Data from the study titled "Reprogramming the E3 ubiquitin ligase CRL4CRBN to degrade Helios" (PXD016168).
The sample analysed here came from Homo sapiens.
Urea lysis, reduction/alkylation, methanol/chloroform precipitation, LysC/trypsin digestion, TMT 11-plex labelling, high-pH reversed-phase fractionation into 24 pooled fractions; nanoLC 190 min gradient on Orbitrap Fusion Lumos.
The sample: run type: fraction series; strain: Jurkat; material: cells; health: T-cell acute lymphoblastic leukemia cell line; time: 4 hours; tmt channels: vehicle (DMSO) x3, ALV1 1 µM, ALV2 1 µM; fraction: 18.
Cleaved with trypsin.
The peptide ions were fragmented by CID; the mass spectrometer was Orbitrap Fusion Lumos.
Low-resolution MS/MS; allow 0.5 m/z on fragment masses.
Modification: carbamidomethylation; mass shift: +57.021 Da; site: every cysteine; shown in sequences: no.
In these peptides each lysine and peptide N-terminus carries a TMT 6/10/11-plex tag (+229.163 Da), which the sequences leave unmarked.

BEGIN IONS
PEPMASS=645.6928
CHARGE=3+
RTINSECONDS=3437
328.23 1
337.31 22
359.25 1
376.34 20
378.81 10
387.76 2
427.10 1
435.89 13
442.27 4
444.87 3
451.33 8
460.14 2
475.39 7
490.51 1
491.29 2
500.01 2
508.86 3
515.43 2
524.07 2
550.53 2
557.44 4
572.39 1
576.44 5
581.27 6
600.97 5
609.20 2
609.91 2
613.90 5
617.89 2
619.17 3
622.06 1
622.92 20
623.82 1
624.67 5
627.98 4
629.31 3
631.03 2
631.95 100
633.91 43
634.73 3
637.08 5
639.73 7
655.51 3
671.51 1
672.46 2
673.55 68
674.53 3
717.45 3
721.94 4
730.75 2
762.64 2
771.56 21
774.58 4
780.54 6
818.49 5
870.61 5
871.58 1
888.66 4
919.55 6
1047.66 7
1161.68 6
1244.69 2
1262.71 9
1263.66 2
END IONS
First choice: EVVCTTQNTPTVK 99%
Modifications: only the fixed ones
Precursor mass error: +0.9 ppm
Intensity explained: 73%
Bond coverage: 10 of 12
Species: Homo sapiens
Neutral mass: 1934.057 Da
Peak identities: y4++ (337.31), y1 (376.34), y5-H2O++ (378.81), y6-H2O++ (435.89), y6++ (444.87), b6-H2O++ (451.33), y2 (475.39), y7++ (508.86), b3 (557.44), y3 (576.44), b9-H2O++ (622.92), b9++ (631.95), y4-H2O (655.51), y4 (673.55), y4 iso1 (674.53), b4 (717.45), b11-H2O++ (721.94), b12-H2O++ (771.56), y5 (774.58), b5 (818.49), y6-H2O (870.61), y6-H2O iso1 (871.58), y6 (888.66), b6 (919.55), b7 (1047.66), b8 (1161.68), b9-H2O (1244.69), b9 (1262.71), b9 iso1 (1263.66)